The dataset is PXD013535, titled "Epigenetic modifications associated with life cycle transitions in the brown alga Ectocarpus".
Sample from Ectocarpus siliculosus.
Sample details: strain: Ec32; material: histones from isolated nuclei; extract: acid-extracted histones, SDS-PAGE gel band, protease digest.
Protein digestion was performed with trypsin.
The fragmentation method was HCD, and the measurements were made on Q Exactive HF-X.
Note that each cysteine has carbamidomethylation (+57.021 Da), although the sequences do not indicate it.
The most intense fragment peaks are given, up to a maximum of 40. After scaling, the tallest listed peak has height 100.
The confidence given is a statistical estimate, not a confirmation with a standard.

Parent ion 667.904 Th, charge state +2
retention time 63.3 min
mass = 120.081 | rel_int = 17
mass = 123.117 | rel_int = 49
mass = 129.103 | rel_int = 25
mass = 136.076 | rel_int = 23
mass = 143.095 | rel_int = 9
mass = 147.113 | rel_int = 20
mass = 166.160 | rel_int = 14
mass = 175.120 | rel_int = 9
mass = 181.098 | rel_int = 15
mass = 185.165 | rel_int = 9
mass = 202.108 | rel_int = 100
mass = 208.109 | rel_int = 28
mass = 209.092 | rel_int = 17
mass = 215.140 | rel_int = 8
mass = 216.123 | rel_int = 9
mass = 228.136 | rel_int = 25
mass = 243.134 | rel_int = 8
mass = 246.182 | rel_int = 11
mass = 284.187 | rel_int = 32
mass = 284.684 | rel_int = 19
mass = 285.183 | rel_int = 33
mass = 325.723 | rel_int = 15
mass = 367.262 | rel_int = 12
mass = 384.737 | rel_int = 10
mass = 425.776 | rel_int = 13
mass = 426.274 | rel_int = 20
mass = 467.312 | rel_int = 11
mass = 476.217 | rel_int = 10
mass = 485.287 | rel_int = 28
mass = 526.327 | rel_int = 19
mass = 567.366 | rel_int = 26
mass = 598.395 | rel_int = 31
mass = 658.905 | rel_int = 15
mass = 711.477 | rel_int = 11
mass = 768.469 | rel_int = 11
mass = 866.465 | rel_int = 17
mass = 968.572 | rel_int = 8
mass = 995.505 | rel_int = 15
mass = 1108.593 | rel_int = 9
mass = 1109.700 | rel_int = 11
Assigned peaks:
  147.11 y1
  246.18 y2
  598.40 y6
  711.48 y7
  1109.70 y11
  129.10 y1-H2O
  208.11 b2-H2O
  209.09 b2-NH3
  658.91 p-H2O++
Putative peptide: QPPSTIIPGVVVK
Estimated confidence: 0.90
Runners-up: none in contention
PTMs: none
Calculated mass: 1333.7969 Da
Matched intensity: 22%
Backbone bonds with an ion: 5 of 12
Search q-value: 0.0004
From protein: Uncharacterized protein (Esi_0017_0120, D7FML9)
Location: 265-277
Taxon: Ectocarpus siliculosus
Residues the ladder does not order: Q1-P2, P3-I6, P8-V11